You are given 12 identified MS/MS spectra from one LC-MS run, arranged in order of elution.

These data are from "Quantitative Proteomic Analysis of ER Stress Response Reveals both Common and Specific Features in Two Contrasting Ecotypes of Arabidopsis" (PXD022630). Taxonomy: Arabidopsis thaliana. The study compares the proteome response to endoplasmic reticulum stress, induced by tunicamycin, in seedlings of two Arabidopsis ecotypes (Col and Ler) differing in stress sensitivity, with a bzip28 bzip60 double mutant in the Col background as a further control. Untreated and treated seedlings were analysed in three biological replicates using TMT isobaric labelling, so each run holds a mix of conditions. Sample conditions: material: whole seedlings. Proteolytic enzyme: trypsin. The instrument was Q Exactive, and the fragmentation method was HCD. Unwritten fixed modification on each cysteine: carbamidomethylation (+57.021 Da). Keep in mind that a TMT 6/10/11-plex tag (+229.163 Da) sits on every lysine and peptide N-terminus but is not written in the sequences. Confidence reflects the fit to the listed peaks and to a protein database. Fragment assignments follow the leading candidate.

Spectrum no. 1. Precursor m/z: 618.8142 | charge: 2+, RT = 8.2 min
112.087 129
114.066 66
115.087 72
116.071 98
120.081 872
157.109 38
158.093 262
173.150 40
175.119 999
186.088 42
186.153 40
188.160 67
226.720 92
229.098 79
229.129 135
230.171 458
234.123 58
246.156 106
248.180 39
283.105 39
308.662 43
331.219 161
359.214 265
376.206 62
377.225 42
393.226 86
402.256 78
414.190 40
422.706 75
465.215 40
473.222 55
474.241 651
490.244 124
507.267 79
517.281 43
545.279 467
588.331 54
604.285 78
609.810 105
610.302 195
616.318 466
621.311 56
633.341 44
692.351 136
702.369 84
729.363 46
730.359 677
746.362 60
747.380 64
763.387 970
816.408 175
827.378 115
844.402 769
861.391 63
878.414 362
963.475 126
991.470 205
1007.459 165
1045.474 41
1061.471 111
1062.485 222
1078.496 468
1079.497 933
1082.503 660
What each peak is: y1+ +R (175.119); y2+ +A (246.156); y3+ +F (393.226); y4+ +N (507.267); y5+ +N (621.311); y6+ +A (692.351); y7+ +A (763.387); y8+ +D (878.414); b1+ +E (359.214); b2+ +D (474.241); b3+ +A (545.279); b4+ +A (616.318); b5+ +N (730.359); b6+ +N (844.402); b7+ +F (991.470); y1-H2O+ (157.109); y1-NH3+ (158.093); y2-NH3+ (229.129); y4-NH3+ (490.244); y5-NH3+ (604.285); y7-NH3+ (746.362); y8-NH3+ (861.391); b6-NH3+ (827.378); b8-NH3+ (1045.474); a1+ (331.219); a3+ (517.281); a5+ (702.369); a6+ (816.408); a7+ (963.475); p-H2O++ (609.810); p-NH3++ (610.302); AN internal (186.088); NN internal (229.098); R-NH3 immonium (112.087); F immonium (120.081); tag ion (230.171)
Match: EDAANNFAR
Match probability: 0.90
Modified residues: only the fixed ones; Share of listed intensity explained: 72%; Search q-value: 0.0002; Observed mass: 1235.614 Da

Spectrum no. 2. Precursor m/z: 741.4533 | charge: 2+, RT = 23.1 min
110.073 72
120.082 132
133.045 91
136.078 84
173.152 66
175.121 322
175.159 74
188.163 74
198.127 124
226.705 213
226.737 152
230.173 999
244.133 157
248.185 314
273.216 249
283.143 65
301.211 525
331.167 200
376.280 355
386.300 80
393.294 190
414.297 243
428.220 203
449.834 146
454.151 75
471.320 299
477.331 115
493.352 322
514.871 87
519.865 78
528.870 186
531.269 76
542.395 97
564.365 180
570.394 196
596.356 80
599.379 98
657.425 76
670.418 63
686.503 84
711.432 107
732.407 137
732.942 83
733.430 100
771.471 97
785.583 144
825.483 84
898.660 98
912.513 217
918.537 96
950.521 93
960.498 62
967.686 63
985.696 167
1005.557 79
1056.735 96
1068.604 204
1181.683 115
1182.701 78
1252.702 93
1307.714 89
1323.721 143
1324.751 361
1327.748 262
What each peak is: y1+ +K (376.280); y2+ +T (477.331); y3+ +S (564.365); y4+ +F (711.432); y5+ +N (825.483); y6+ +S (912.513); y8+ +GV (1068.604); y9+ +I (1181.683); b1+ +A (301.211); b2+ +I (414.297); b3+ +G (471.320); b4+ +V (570.394); b5+ +S (657.425); b6+ +N (771.471); b7+ +F (918.537); b8+ +S (1005.557); a1+ (273.216); a2+ (386.300); a4+ (542.395); p-NH3++ (732.942); GVS internal (244.133); F immonium (120.082); tag ion (230.173); y9+ isotope (1182.701)
Match: AIGVSNFSTK
Match probability: 0.99
Modified residues: only the fixed ones; Share of listed intensity explained: 47%; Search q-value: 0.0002; Observed mass: 1480.892 Da

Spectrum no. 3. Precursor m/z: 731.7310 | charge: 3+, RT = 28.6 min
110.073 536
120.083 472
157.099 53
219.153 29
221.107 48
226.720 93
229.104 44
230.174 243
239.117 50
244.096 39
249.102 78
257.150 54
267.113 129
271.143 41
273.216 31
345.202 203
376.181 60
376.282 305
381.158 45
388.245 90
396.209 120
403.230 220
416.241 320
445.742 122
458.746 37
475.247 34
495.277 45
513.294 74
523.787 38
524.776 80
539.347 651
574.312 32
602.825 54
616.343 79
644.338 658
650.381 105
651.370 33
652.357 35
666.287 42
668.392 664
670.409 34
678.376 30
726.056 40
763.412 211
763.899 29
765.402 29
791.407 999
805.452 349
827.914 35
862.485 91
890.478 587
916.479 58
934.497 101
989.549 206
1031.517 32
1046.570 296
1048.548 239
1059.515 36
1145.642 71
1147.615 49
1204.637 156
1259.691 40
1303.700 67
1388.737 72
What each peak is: y1+ +K (376.282); y2+ +Y (539.347); y3+ +E (668.392); y4+ +H (805.452); y4++ (403.230); y5+ +E (934.497); y6+ +N (1048.548); y6++ (524.776); y7+ +V (1147.615); y7++ (574.312); y8+ +G (1204.637); y8++ (602.825); y9+ +V (1303.700); y9++ (652.357); b1+ +D (345.202); b2+ +A (416.241); b3+ +P (513.294); b4+ +M (644.338); b5+ +F (791.407); b6+ +V (890.478); b7+ +V (989.549); b8+ +G (1046.570); b9+ +V (1145.642); b10+ +N (1259.691); b11+ +E (1388.737); b13++ +HE (827.914); y3-H2O+ (650.381); y3-NH3+ (651.370); y5-H2O+ (916.479); y5-H2O++ (458.746); y6-NH3+ (1031.517); a2+ (388.245); a4+ (616.343); a5+ (763.412); a6+ (862.485); p-NH3+++ (726.056); VG internal (157.099); PM internal (229.104); EH-CO internal (239.117); NE internal (244.096); EH-H2O internal (249.102); EH internal (267.113); GVN internal (271.143); PMF internal (376.181); NEH internal (381.158); PMFV internal (475.247); H immonium (110.073); F immonium (120.083); tag ion (230.174)
Match: DAPMFVVGVNEHEYK
Match probability: 0.99
Modified residues: only the fixed ones; Share of listed intensity explained: 92%; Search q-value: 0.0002; Observed mass: 2192.171 Da

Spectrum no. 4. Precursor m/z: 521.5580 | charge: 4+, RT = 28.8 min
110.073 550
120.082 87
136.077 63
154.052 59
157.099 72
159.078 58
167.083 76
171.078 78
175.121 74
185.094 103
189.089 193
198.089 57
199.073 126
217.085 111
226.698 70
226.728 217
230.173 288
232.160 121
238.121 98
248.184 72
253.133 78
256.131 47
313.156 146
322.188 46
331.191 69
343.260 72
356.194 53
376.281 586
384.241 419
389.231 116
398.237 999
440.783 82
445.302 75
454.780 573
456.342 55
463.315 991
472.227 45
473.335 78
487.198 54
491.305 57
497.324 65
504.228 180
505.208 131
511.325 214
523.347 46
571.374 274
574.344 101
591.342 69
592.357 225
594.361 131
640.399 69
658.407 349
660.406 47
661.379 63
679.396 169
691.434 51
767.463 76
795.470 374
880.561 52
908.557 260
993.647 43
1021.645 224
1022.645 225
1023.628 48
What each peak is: y1+ +K (376.281); y2+ +S (463.315); y2++ (232.160); y3+ +E (592.357); y4+ +S (679.396); b1+ +L (343.260); b2+ +L (456.342); b3+ +D (571.374); b4+ +S (658.407); b5+ +H (795.470); b5++ (398.237); b6+ +L (908.557); b6++ (454.780); b7+ +I (1021.645); b7++ (511.325); y2-H2O+ (445.302); y3-H2O+ (574.344); y4-H2O+ (661.379); y4-H2O++ (331.191); b4-H2O+ (640.399); b5-H2O++ (389.231); b9-H2O++ (594.361); a5+ (767.463); a6+ (880.561); a7+ (993.647); PS-CO internal (157.099); SA internal (159.078); PS-H2O internal (167.083); PS internal (185.094); SE-CO internal (189.089); SE-H2O internal (199.073); SE internal (217.085); PSA-H2O internal (238.121); PSA internal (256.131); PSAG internal (313.156); H immonium (110.073); tag ion (230.173); b7+ isotope (1022.645)
Match: LLDSHLIPSAGASESK
Match probability: 0.99
Modified residues: only the fixed ones; Share of listed intensity explained: 78%; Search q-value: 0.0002; Observed mass: 2082.203 Da

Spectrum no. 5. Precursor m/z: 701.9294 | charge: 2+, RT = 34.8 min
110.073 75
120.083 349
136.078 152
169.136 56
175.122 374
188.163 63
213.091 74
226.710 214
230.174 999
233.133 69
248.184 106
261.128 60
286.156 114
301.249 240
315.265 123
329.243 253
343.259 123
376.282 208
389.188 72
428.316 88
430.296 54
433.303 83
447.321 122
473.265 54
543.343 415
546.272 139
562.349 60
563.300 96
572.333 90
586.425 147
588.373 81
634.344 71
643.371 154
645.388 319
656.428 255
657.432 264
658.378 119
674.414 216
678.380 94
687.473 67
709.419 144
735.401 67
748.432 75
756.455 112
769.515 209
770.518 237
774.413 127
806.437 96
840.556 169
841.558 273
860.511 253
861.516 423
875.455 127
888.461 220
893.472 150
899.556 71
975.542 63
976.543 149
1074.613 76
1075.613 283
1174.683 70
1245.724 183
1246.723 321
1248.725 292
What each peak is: y1+ +R (175.122); y4+ +PYQ (563.300); y5+ +A (634.344); y7+ +LL (860.511); y8+ +D (975.542); y9+ +V (1074.613); b1+ +V (329.243); b2+ +V (428.316); b3+ +D (543.343); b4+ +L (656.428); b5+ +L (769.515); b6+ +A (840.556); y2-NH3+ (286.156); y4-NH3+ (546.272); a1+ (301.249); PYQ internal (389.188); Y immonium (136.078); tag ion (230.174)
Match: VVDLLAPYQR
Match probability: 0.99
Modified residues: only the fixed ones; Share of listed intensity explained: 37%; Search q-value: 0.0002; Observed mass: 1401.844 Da

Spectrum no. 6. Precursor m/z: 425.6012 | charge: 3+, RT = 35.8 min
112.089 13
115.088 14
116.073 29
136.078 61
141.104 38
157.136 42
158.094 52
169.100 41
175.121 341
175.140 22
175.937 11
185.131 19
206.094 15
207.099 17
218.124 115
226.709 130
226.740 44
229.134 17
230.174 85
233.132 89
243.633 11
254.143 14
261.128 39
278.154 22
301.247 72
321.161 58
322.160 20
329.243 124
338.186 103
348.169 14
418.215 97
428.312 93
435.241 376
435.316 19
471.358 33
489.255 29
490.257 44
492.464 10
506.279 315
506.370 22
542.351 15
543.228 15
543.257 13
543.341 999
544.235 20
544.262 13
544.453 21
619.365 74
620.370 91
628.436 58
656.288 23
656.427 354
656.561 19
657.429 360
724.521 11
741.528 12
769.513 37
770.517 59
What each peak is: y1+ +R (175.121); y2+ +Y (338.186); y3+ +P (435.241); y3++ (218.124); y4+ +A (506.279); y5+ +L (619.365); b1+ +V (329.243); b2+ +V (428.312); b3+ +D (543.341); b4+ +L (656.427); b5+ +L (769.513); y1-NH3+ (158.094); y2-NH3+ (321.161); y3-NH3+ (418.215); y4-NH3+ (489.255); a1+ (301.247); a4+ (628.436); AP-CO internal (141.104); LA-CO internal (157.136); AP internal (169.100); LA internal (185.131); PY-CO internal (233.132); PY internal (261.128); R-NH3 immonium (112.089); Y immonium (136.078); tag ion (230.174); y2-NH3+ isotope (322.160)
Match: VVDLLAPYR
Match probability: 0.99
Modified residues: only the fixed ones; Share of listed intensity explained: 76%; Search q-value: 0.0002; Source protein: ATP synthase subunit beta, chloroplastic (atpB, P19366); Observed mass: 1273.782 Da

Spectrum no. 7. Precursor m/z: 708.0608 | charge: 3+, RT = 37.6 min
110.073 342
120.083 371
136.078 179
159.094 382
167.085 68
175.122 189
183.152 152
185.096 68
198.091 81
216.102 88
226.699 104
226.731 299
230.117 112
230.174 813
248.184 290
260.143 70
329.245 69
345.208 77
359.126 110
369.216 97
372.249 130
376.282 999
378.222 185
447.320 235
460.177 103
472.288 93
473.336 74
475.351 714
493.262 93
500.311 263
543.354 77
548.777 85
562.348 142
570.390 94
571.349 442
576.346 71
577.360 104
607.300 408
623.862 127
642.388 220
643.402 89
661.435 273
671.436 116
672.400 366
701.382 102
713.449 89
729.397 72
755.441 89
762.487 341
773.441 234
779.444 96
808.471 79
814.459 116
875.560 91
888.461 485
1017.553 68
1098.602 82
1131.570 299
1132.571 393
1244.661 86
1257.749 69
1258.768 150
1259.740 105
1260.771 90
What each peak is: y1+ +K (376.282); y2+ +A (447.320); y3+ +D (562.348); b3+ +NQV (571.349); b4+ +A (642.388); a3+ (543.354); F immonium (120.083); tag ion (230.174); b4+ isotope (643.402)
Match: NQVAM(ox)NPVNTVFDAK
Match probability: 0.98
Modified residues: oxidation on M5; Share of listed intensity explained: 27%; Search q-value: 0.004; Observed mass: 2121.161 Da
Another precursor seems to contribute: AAQATTQDDLLTWVK (3+), giving b2+ (372.249); y2+ (475.351); b3+ (500.311); y3+ (661.435); b5+ (672.400); y4+ (762.487); b6+ (773.441); y5+ (875.560); b9+ (1131.570); b10+ (1244.661)

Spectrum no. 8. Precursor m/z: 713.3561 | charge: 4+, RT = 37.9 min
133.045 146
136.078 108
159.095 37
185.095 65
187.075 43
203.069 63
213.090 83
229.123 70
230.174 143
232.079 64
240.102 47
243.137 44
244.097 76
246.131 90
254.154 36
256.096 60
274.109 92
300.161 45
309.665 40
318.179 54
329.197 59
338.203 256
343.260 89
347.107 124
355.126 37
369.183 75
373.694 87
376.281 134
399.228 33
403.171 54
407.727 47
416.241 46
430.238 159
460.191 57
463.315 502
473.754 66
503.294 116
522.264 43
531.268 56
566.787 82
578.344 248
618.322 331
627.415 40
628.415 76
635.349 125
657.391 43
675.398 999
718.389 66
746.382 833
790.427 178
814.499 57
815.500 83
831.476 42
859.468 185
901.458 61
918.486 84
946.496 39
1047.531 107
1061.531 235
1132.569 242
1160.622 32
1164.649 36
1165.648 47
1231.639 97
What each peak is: y1+ +K (376.281); y2+ +S (463.315); y3+ +D (578.344); y4+ +P (675.398); y4++ (338.203); y5+ +D (790.427); y6+ +Q (918.486); y7+ +E (1047.531); y8+ +L (1160.622); b1+ +L (343.260); b2+ +C (503.294); b3+ +D (618.322); b4+ +Q (746.382); b5+ +I (859.468); b6+ +S (946.496); b7+ +D (1061.531); b8+ +A (1132.569); b9+ +V (1231.639); y4-H2O+ (657.391); y4-H2O++ (329.197); y6-NH3+ (901.458); a4+ (718.389); a5+ (831.476); DP-CO internal (185.095); DA internal (187.075); SD internal (203.069); DP internal (213.090); LD internal (229.123); AC internal (232.079); LE internal (243.137); DQ internal (244.097); SDA-H2O internal (256.096); SDA internal (274.109); LDA internal (300.161); DAC internal (347.107); DAVL internal (399.228); CLE internal (403.171); LDAC internal (460.191); C(cam) immonium (133.045); tag ion (230.174)
Match: LCDQISDAVLDACLEQDPDSK
Match probability: 0.99
Modified residues: only the fixed ones; Share of listed intensity explained: 80%; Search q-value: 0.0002; Observed mass: 2849.395 Da

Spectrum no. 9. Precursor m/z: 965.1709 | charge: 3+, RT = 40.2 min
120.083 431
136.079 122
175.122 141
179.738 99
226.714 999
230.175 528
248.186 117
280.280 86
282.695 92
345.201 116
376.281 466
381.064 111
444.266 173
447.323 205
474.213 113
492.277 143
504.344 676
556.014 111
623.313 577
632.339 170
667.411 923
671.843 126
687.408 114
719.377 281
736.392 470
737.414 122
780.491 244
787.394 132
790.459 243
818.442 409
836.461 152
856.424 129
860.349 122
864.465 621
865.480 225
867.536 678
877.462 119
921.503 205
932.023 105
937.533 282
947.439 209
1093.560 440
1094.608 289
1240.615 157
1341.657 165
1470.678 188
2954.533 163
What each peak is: y1+ +K (376.281); y2+ +A (447.323); y3+ +G (504.344); y4+ +Y (667.411); y5+ +I (780.491); y6+ +S (867.536); b1+ +D (345.201); b2+ +F (492.277); b3+ +M (623.313); b4+ +I (736.392); b5+ +Q (864.465); b6+ +G (921.503); b8+ +GD (1093.560); b9+ +F (1240.615); b10+ +T (1341.657); b11+ +E (1470.678); y15-H2O++ (818.442); a5+ (836.461); F immonium (120.083); Y immonium (136.079); tag ion (230.175); b5+ isotope (865.480)
Match: DFMIQGGDFTEGNGTGGISIYGAK
Match probability: 0.99
Modified residues: only the fixed ones; Share of listed intensity explained: 64%; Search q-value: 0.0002; Observed mass: 2892.491 Da

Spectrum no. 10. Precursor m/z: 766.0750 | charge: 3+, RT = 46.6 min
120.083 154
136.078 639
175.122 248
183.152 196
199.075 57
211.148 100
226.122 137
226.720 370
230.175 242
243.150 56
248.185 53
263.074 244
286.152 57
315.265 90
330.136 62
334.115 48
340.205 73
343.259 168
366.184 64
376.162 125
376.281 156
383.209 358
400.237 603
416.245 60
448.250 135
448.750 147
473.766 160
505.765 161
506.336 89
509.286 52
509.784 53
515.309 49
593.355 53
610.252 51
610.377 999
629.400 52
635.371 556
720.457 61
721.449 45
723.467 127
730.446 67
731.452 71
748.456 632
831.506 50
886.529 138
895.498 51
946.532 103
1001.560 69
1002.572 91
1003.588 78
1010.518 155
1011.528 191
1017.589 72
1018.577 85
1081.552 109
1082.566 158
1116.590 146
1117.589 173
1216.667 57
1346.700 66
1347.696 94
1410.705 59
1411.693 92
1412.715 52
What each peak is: y1+ +R (175.122); y3+ +PQ (400.237); y5+ +PI (610.377); y6+ +I (723.467); y7+ +Y (886.529); y8+ +D (1001.560); y9+ +D (1116.590); b1+ +I (343.259); b3+ +YE (635.371); b4+ +L (748.456); b5+ +M(ox) (895.498); b6+ +D (1010.518); b7+ +A (1081.552); b10+ +VDD (1410.705); y2-NH3+ (286.152); y3-NH3+ (383.209); y5-NH3+ (593.355); b4-H2O+ (730.446); b5-CH4SO+ (831.506); b6-CH4SO+ (946.532); b10-CH4SO+ (1346.700); a1+ (315.265); a4+ (720.457); IP-CO internal (183.152); IP internal (211.148); PQ internal (226.122); M(ox)D internal (263.074); VDD internal (330.136); M(ox)DA internal (334.115); LM(ox)D internal (376.162); Y immonium (136.078); tag ion (230.175); a4+ isotope (721.449); b6+ isotope (1011.528); y9+ isotope (1117.589); b10-CH4SO+ isotope (1347.696); b10+ isotope (1411.693); b10+ 2nd isotope (1412.715)
Match: IYELM(ox)DAVDDYIPIPQR
Match probability: 0.99
Modified residues: oxidation on M5; Share of listed intensity explained: 74%; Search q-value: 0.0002; Observed mass: 2295.203 Da

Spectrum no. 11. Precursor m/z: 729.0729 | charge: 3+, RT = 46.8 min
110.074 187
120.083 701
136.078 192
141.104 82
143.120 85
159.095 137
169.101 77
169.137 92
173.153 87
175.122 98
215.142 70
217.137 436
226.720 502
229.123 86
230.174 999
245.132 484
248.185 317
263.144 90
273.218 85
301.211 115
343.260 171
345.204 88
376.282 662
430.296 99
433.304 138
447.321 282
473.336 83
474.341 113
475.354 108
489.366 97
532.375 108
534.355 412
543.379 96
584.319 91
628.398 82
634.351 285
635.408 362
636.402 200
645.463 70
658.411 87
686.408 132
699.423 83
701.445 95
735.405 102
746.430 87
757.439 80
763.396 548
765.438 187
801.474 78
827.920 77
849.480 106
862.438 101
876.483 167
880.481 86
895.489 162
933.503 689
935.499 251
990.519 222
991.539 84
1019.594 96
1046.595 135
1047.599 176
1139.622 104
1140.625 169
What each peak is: y1+ +K (376.282); y2+ +A (447.321); y3+ +S (534.355); y4+ +T (635.408); y6+ +ME (895.489); y8+ +PF (1139.622); b1+ +A (301.211); b4+ +FAD (634.351); b5+ +E (763.396); b6+ +I (876.483); b7+ +G (933.503); b8+ +I (1046.595); y2-NH3+ (430.296); y5-H2O+ (746.430); a1+ (273.218); a5+ (735.405); F immonium (120.083); tag ion (230.174); y4+ isotope (636.402); b8+ isotope (1047.599)
Match: AFADEIGIPFMETSAK
Match probability: 0.99
Modified residues: only the fixed ones; Share of listed intensity explained: 51%; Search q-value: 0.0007; Observed mass: 2184.197 Da

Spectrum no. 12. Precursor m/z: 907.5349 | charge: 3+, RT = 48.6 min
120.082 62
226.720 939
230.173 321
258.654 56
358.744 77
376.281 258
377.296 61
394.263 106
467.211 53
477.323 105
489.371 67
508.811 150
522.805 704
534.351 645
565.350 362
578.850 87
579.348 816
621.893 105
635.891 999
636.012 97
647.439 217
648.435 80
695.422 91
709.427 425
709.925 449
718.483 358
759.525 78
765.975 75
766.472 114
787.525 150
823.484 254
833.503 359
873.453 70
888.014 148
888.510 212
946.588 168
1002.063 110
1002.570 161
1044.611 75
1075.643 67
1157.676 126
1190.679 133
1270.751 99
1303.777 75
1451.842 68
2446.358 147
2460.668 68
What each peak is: y1+ +K (376.281); y2+ +T (477.323); y3+ +G (534.351); y4+ +I (647.439); y5+ +A (718.483); y6+ +D (833.503); y7+ +I (946.588); y8+ +E (1075.643); y9+ +D (1190.679); b2++ +EK (358.744); b3+ +A (787.525); b3++ (394.263); b5+ +PC (1044.611); b5++ (522.805); b6+ +I (1157.676); b6++ (579.348); b7++ +I (635.891); b8++ +F (709.427); b9++ +I (765.975); b10++ +D (823.484); b11++ +E (888.014); b13++ +ID (1002.063); a3+ (759.525); F immonium (120.082); tag ion (230.173); y4+ isotope (648.435); b8++ isotope (709.925); b9++ isotope (766.472); b11++ isotope (888.510); b13++ isotope (1002.570)
Match: EKAPCIIFIDEIDAIGTK
Match probability: 0.99
Modified residues: only the fixed ones; Share of listed intensity explained: 75%; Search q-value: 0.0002; Observed mass: 2719.583 Da